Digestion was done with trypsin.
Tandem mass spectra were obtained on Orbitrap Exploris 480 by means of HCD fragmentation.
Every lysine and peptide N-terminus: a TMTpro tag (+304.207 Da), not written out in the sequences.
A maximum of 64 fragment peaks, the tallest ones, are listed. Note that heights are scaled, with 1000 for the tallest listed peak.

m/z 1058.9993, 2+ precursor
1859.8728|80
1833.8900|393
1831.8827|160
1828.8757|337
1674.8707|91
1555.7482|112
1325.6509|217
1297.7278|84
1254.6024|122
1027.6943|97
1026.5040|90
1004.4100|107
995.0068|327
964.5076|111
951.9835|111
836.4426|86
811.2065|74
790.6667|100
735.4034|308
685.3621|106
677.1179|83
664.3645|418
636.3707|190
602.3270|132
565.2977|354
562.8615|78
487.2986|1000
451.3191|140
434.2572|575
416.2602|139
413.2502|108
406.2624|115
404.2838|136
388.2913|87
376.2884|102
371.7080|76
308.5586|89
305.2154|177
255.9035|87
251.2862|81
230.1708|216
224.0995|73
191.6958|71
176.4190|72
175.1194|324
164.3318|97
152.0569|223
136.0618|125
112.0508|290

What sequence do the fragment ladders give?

The precursor at m/z 1058.9993, charge 2+, has a neutral mass of 2115.984 Da.

The y series goes from the C-terminus, and its starting value is water plus a proton (19.018):
y1 175.1194: +156.1016 = R
y3 416.2602: +241.1408 = perhaps L/I + Q (order unknown)
y4 487.2986: +71.0384 = A
y5 602.3270: +115.0284 = D
Between the last y ion and the whole peptide (MH+): 1514.66 = unidentified residues

In the b series, reading runs from the N-terminus and begins at a proton (1.007):
b1 434.2572: +433.2499 = E with the terminal +304.21
b2 565.2977: +131.0405 = M
b3 664.3645: +99.0668 = V
b4 735.4034: +71.0389 = A
b5 836.4426: +101.0392 = T
b6 964.5076: +128.0650 = Q

Between the cleavages of b 964.5076 and y 602.3270, by the precursor mass: 551.16 = unidentified residues

Together the steps give EMVATQ[551.16 Da]DA[241.1408 Da]R, with each open stretch written as its mass.

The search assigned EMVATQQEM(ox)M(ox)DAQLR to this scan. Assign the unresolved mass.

- QEM(ox)M(ox): calculated 551.172, observed 551.16
- QL: calculated 241.143, observed 241.1408
The whole peptide comes to 2115.992 Da, against 2115.984 measured.

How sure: near certain, 99%
Interpreted peaks: 487.2986 (y4) | 434.2572 (b1) | 664.3645 (b3) | 565.2977 (b2) | 175.1194 (y1) | 735.4034 (b4) | 636.3707 (a3) | 305.2154 (tag ion) | 416.2602 (y3) | 602.3270 (y5) | 406.2624 (a1) | 964.5076 (b6) | 685.3621 (y6-CH4SO) | 836.4426 (b5)